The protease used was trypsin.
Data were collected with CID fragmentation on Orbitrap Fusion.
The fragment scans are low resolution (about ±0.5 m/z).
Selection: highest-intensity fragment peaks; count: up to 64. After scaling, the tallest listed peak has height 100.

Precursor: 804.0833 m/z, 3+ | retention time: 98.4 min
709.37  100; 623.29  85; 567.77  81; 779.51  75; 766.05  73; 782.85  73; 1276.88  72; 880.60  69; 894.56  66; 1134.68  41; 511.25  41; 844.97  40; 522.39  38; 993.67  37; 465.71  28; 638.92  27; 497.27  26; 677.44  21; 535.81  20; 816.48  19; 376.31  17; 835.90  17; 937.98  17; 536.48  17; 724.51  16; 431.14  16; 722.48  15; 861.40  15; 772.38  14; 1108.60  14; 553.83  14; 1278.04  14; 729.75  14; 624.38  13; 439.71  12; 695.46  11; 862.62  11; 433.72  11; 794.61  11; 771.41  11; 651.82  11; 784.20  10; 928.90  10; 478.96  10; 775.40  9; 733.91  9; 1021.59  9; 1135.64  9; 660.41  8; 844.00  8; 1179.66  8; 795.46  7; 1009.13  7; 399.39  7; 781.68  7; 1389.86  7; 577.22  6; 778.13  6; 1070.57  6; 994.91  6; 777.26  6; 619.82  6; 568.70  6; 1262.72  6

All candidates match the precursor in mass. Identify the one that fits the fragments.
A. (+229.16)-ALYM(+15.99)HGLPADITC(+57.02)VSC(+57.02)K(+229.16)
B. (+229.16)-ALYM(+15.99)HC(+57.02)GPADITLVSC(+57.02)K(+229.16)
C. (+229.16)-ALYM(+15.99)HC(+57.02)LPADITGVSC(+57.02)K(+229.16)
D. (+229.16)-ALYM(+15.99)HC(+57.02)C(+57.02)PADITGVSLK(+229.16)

Select C ((+229.16)-ALYM(+15.99)HC(+57.02)LPADITGVSC(+57.02)K(+229.16)).

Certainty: 99%
Ions assigned:
ion	m/z
y1	376.31
b6^2+	511.25
y2	536.48
b7^2+	567.77
y3	623.29
y3 isotope	624.38
y10^2+	638.92
b9^2+	651.82
y11^2+	695.46
b10^2+	709.37
y4	722.48
b4	724.51
b11^2+	766.05
y12^2+	775.40
y5	779.51
b12^2+	816.48
y13^2+	844.00
b13^2+	844.97
b5	861.40
y6	880.60
b14^2+	894.56
b15^2+	937.98
y7	993.67
b16-H2O^2+	1009.13
b6	1021.59
y8	1108.60
b7	1134.68
b7 isotope	1135.64
y9	1179.66
y10	1276.88
y10 isotope	1278.04
y11	1389.86